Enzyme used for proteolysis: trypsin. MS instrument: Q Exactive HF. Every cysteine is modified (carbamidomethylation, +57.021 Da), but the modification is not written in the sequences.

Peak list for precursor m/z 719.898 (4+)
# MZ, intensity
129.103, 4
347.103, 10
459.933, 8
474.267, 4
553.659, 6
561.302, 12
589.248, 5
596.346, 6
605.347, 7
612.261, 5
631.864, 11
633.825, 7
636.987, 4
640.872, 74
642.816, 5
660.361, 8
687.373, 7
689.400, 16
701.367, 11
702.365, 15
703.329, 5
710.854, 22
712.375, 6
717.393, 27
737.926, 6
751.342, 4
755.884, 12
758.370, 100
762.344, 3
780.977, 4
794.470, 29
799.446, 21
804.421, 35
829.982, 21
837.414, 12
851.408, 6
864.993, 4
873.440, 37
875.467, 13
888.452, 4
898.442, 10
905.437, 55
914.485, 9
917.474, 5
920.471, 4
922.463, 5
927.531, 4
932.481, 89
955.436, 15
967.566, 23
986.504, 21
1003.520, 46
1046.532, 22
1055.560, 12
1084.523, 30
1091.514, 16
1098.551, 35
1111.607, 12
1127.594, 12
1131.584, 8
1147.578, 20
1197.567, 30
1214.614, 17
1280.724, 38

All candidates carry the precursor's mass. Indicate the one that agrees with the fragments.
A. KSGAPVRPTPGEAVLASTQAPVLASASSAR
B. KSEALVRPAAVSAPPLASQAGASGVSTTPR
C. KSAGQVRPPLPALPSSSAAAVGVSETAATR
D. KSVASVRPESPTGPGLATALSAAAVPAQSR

Select B (KSEALVRPAAVSAPPLASQAGASGVSTTPR). Matched fragment ions of the b and y series: 0 for A, 18 for B, 1 for C and 1 for D.

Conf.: confident
Interpreted peaks: 474.267 -> y(4), 561.302 -> y(5), 660.361 -> y(6), 717.393 -> y(7), 804.421 -> y(8), 875.467 -> y(9), 932.481 -> y(10), 1003.520 -> y(11), 1131.584 -> y(12), 605.347 -> b(12)++, 1280.724 -> b(13), 640.872 -> b(13)++, 689.400 -> b(14)++, 459.933 -> b(14)+++, 737.926 -> b(15)++, 794.470 -> b(16)++, 829.982 -> b(17)++, 553.659 -> b(17)+++, 914.485 -> y(10)-H2O, 986.504 -> y(11)-NH3, 596.346 -> b(12)-H2O++, 631.864 -> b(13)-H2O++, 864.993 -> b(18)-NH3++
Probable second peptide in the scan: ADCWFPAQDEAK, 2+, precursor 719.31. Ions: 347.103 -> b(3), 758.370 -> y(7), 905.437 -> y(8), 1091.514 -> y(9)